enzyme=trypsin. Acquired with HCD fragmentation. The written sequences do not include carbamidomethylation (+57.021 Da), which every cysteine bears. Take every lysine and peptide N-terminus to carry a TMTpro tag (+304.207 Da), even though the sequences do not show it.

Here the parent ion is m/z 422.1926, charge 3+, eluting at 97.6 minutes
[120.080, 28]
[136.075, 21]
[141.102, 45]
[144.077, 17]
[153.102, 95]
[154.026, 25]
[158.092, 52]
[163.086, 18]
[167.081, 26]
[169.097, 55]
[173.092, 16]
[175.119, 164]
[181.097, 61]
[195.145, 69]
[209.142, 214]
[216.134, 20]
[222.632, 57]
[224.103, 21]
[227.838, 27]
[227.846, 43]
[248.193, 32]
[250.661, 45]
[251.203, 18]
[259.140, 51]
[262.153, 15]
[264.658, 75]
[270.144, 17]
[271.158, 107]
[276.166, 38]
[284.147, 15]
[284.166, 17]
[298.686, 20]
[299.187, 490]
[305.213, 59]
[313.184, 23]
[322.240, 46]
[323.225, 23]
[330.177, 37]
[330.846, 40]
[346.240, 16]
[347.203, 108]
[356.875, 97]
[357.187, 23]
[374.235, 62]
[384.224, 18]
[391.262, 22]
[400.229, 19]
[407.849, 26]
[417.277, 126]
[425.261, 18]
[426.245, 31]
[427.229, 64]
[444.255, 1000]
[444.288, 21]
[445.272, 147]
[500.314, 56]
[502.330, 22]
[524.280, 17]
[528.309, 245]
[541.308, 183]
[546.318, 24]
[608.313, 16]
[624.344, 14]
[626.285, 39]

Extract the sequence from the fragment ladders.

Since the precursor at m/z 422.1926 has charge 3+, its neutral mass is 1263.556 Da.

The y series is read from the C-terminus and starts from water plus a proton (19.018):
y1 175.119: +156.101 = R
y2 276.166: +101.047 = T
y3 347.203: +71.037 = A
y4 444.255: +97.052 = P
y5 541.308: +97.053 = P
MH+ - last y ion: 723.26 = a gap, left open

These steps get as far as (723.26 Da)PPATR, leaving the gaps open.

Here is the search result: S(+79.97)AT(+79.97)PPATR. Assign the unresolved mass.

(+304.21)-S(+79.97)AT(+79.97) accounts for the 723.26 gap (calc. 723.257).
Total: 1263.559 Da calculated, 1263.556 Da from the precursor.

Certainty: almost certain, 99%
Identified fragments: 141.102: int(PA-CO) | 158.092: y1-NH3+ | 169.097: int(PA) | 173.092: int(AT) | 175.119: y1+ | 222.632: y4++ | 259.140: y2-NH3+ | 262.153: y5-H2O++ | 270.144: int(PAT) | 271.158: y5++ | 276.166: y2+ | 305.213: whole tag | 330.177: y3-NH3+ | 347.203: y3+ | 426.245: y4-H2O+ | 427.229: y4-NH3+ | 444.255: y4+ | 445.272: b2-H3PO4+ | 524.280: y5-NH3+ | 541.308: y5+ | 624.344: y6-H3PO4+ | 626.285: b3-H3PO4+